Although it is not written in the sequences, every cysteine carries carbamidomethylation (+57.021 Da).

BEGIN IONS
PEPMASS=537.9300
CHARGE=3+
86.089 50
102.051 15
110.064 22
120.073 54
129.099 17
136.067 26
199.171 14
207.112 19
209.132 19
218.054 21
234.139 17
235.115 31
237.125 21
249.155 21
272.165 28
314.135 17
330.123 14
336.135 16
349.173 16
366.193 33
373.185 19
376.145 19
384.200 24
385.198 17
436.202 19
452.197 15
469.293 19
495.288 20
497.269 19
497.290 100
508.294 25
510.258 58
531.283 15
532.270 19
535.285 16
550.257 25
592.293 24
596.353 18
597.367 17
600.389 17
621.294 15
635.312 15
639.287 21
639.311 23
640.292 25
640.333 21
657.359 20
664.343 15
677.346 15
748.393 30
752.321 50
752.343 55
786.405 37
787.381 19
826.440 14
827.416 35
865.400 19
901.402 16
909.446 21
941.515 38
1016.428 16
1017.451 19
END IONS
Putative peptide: HVFIVDDFESFEK (prob. 99%)
Formula: C76H106N16O23
Theoretical neutral mass: 1610.7617 Da
Mass error: +4.0 ppm
Matched intensity: 23%
Bond coverage: 6 of 12
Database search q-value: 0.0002
Measured neutral mass: 1610.768 Da
Explained peaks: 510.258 is y4, 639.287 is y5, 901.402 is y7, 1016.428 is y8, 384.200 is b3, 497.290 is b4, 596.353 is b5, 621.294 is y5-H2O, 110.064 is b2-H2O^2+, 366.193 is b3-H2O, 469.293 is a4

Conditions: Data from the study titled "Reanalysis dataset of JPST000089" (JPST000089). The origin of the sample is Homo sapiens. Sample details: strain: TIG-120; material: dermal fibroblast cells. The digesting enzyme was trypsin. For these measurements the instrument was TripleTOF 5600.